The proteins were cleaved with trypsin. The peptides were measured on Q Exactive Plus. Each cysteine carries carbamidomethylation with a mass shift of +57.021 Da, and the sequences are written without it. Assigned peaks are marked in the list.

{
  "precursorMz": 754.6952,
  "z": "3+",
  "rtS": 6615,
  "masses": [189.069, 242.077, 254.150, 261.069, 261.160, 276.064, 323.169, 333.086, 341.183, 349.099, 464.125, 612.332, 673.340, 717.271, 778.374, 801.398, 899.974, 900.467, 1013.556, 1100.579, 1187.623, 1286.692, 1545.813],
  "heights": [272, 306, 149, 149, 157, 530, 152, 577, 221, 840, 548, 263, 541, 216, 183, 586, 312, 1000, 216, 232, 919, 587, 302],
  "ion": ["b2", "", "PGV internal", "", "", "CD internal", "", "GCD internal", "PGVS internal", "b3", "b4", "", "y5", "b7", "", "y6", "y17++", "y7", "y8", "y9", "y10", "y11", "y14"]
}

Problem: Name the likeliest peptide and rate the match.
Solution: MGCDPGVSTAVSSIVQHQNFK 0.99

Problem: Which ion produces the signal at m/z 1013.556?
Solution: mz=1013.556; ion=y8; description=the last 8 residues (IVQHQNFK), charge 1+